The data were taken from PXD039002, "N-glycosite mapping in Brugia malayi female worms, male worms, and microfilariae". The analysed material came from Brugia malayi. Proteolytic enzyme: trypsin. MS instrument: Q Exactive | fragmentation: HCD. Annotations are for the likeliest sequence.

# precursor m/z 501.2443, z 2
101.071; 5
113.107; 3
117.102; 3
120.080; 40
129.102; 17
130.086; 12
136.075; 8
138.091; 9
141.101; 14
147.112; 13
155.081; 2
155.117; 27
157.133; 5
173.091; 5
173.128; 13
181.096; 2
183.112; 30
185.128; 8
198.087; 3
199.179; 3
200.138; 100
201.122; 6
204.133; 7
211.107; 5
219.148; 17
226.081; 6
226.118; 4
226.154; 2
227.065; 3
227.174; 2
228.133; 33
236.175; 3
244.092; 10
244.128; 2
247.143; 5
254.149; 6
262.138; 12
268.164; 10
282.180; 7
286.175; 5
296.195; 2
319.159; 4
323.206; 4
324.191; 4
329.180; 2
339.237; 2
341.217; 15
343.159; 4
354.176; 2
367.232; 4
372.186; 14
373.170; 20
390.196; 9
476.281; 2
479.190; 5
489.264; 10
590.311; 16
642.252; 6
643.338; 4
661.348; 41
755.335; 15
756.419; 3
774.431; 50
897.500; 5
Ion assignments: 147.112 y1 +K | 204.133 y2 +G | 319.159 y3 +D | 479.190 y4 +C(cam) | 642.252 y5 +Y | 755.335 y6 +I | 247.143 b2 +FV | 129.102 y1-H2O | 130.086 y1-NH3 | 219.148 a2 | 120.080 immonium F | 136.075 immonium Y
Top candidate: FVIYC(cam)DGK [90%]
Elemental formula: C46H68N10O13S; Theoretical neutral mass: 1000.4688 Da; Precursor error: +5.2 ppm; Cleavages seen: 6 of 7; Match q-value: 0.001; Species: Brugia malayi
Apparently also in the isolation window: NLLATVQDK, 2+, precursor 501.29. Ions: 228.133 b2 | 262.138 y2 | 341.217 b3 | 390.196 y3 | 489.264 y4 | 590.311 y5 | 661.348 y6 | 774.431 y7